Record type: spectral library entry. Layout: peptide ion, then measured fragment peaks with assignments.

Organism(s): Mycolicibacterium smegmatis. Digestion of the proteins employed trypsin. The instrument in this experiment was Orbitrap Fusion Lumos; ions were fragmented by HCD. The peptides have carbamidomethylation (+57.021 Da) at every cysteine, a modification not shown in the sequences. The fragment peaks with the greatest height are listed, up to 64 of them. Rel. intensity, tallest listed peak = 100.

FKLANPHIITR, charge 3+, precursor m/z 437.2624
* 120.080=33 (F immonium)
* 129.102=100
* 136.075=89
* 175.118=27 (y1)
* 178.211=27
* 185.127=12 (internal LA)
* 223.106=8
* 231.149=5
* 235.118=11 (internal PH)
* 246.155=10
* 268.127=5
* 276.168=8 (b2)
* 320.199=35 (y5^2)
* 368.726=53 (y6^2)
* 377.194=9
* 382.563=8
* 389.250=27 (b3)
* 425.746=10 (y7^2)
* 434.216=22
* 461.264=19 (b8^2)
* 491.238=91
* 502.333=35 (y4)
* 508.771=13
* 517.807=23 (b9^2)
* 581.853=9 (y10^2)
* 612.381=8
* 639.391=17 (y5)
* 656.397=13
* 674.372=9
* 736.443=48 (y6)
* 759.120=5
* 842.322=5
* 850.485=13 (y7)
* 922.526=7
* 1215.865=6
Reliability: confident